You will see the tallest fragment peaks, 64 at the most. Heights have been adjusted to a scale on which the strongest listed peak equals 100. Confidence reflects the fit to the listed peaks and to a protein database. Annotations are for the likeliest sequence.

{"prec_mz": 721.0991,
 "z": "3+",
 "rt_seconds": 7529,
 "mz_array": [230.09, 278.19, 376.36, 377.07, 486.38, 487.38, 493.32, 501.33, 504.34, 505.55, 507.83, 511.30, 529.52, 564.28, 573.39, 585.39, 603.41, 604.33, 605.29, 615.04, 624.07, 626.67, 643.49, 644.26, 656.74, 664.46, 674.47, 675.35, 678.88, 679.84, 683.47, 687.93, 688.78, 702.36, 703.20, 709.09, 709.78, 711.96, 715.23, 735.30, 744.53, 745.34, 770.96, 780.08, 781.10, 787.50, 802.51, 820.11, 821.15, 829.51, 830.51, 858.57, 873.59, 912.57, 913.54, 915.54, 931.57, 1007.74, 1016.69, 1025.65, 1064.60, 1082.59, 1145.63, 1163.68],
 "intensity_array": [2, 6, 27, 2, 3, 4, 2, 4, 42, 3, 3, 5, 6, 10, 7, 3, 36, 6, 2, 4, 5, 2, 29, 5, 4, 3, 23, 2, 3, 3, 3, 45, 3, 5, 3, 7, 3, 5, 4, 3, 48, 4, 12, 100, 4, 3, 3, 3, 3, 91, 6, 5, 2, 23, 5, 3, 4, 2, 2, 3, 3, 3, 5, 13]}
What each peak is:
376.36 → y1 +K[TMT6plex]
504.34 → y2 +Q
603.41 → y3 +V
674.47 → y4 +A
787.50 → y5 +L
858.57 → y6 +A
915.54 → y7 +G
1016.69 → y8 +T
802.51 → b6
931.57 → b7 +E
1145.63 → b9 +TL
573.39 → b9++
687.93 → b12++ +TGA
744.53 → b13++ +L
780.08 → b14++ +A
829.51 → b15++ +V
585.39 → y3-H2O
564.28 → b9-H2O++
643.49 → b11-H2O++
770.96 → b14-H2O++
604.33 → y3 M+1
675.35 → y4 M+1
Candidate peptides:
  [TMT6plex]-LSSVSVETLTGALAVQK[TMT6plex] (99%)
PTMs: a TMT 6/10/11-plex tag on the N-terminus and a TMT 6/10/11-plex tag on K17 | Precursor error: -0.8 ppm | Matched intensity: 73% | Bond coverage: 10 of 16 | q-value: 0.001 | Protein match: Tensin-4 (TNS4, Q8IZW8) | Taxon: Homo sapiens | Cleavage: one end was not made by the enzyme

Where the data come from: Taxonomy: Homo sapiens. Recorded for this sample: fraction: 5. Proteins were digested with trypsin. Instrument: Orbitrap Fusion Lumos, CID. Expect fragment mass errors of up to 0.5 m/z.